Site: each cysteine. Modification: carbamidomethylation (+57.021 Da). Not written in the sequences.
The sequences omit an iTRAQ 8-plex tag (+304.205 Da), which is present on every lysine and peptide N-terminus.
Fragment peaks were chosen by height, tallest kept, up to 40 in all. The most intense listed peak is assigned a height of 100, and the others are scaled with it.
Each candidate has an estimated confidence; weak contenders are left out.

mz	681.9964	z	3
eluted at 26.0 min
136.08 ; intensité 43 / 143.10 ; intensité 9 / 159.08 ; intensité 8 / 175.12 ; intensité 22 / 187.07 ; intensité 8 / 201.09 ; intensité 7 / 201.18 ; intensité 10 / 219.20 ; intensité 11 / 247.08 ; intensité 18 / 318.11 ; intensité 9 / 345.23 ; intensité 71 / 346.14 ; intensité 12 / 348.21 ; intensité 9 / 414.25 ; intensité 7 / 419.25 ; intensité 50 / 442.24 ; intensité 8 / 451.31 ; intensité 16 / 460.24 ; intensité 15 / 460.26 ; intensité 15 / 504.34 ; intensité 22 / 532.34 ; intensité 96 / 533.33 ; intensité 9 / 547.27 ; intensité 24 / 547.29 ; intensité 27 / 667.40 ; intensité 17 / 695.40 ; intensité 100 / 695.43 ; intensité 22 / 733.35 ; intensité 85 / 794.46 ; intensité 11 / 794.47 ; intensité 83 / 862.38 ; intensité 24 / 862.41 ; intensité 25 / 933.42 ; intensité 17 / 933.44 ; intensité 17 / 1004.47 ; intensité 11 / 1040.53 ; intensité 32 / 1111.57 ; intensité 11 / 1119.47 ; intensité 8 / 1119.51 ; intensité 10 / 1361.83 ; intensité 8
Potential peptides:
1. NLYVMDAAEGESN[+0.9840]GLR 95%
Mods: deamidation on N13; Molecular formula: C79[13C]7H138N23[15N]O31S; Theoretical neutral mass: 2042.9886 Da; Precursor error: -10.4 ppm; Intensity explained: 69%; Neutral mass: 2042.967 Da; Order taken from the database: M5-D6, A8-E9, G10-N13, G14-L15
Ion assignments: b3 (695.40), b2 (532.34), y7 (733.35), b4 (794.47), y3 (345.23), b1 (419.25), immonium Y (136.08), b6 (1040.53), y1 (175.12), int(MD) (247.08), a3 (667.40), y9 (933.42), int(VMD) (346.14), b7 (1111.57), int(MDA) (318.11), y4-H2O (442.24), int(DA) (187.07), int(DA-CO) (159.08), int(AE) (201.09)

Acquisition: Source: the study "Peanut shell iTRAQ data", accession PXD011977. The sample was taken from Arachis hypogaea. Recorded for this sample: run type: fraction series; material: shell; extract: high-pH reversed-phase peptide fraction; itraq channels: mixed treatment conditions. Proteins were digested with trypsin. Analysis was carried out on TripleTOF 5600.